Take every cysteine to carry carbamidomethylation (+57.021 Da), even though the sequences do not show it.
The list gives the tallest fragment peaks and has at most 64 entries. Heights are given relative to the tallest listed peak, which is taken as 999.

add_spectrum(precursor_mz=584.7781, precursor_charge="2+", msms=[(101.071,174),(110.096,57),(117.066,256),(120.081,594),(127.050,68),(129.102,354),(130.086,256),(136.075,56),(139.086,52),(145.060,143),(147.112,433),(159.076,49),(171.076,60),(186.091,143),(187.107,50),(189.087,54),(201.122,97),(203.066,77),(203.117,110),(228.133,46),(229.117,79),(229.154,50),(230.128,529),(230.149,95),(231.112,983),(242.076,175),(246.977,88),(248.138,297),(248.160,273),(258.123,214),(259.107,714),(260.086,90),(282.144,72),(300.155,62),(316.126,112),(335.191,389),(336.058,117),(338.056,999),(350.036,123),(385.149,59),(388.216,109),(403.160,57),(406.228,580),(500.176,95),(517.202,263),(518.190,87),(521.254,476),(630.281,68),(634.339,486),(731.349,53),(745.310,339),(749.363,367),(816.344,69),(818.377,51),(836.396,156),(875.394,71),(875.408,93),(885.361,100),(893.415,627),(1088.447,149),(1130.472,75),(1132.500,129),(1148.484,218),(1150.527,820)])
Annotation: 101.07 a1 | 117.07 int(GS-CO) | 120.08 imm F | 127.05 int(GS-H2O) | 129.10 y1-H2O | 130.09 y1-NH3 | 145.06 int(GS) | 147.11 y1 | 159.08 int(AS) | 171.08 int(ST-H2O) | 189.09 int(ST) | 201.12 int(DL-CO) | 203.07 int(SD) | 229.12 int(DL) | 230.15 y2-H2O | 242.08 int(GSD-H2O) | 248.14 a2 | 248.16 y2 | 258.12 b2-H2O | 259.11 b2-NH3 | 260.09 int(GSD) | 300.16 int(LDA) | 316.13 b3-NH3 | 335.19 y3 | 388.22 y4-H2O | 403.16 b4-NH3 | 406.23 y4 | 517.20 b5-H2O | 518.19 b5-NH3 | 521.25 y5 | 630.28 b6-H2O | 634.34 y6 | 731.35 y7-H2O | 745.31 b7-H2O | 749.36 y7 | 816.34 b8-H2O | 836.40 y8 | 875.41 y9-H2O | 893.42 y9
Candidates:
1. QFGSDLDASTK [secure, 99%]
Mods: none
Elemental formula: C49H77N13O20
Precursor error: +0.7 ppm
Share of listed intensity explained: 63%
Bond coverage: 9 of 10
Source protein: ATP synthase subunit alpha (DASC09_000490, A0AAV5QDC8)
Observed mass: 1167.542 Da
Peptide ends: one end was not made by the enzyme
Residues the ladder does not order: Q1-F2

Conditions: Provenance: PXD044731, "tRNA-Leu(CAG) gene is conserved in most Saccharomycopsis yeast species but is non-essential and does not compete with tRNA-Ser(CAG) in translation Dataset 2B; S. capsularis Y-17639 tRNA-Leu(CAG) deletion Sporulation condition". The biological material was derived from Saccharomycopsis capsularis. Recorded for this sample: strain: NRRL Y-17639; genotype: tRNA-Leu(CAG) deletion; material: cells; treatment: sporulation condition; medium: YM agar; time: 24 days at 25 °C. The peptides come from proteins digested with trypsin. Acquired on Q Exactive. Fragment m/z values are singly charged equivalents where a charge could be assigned, and as recorded otherwise.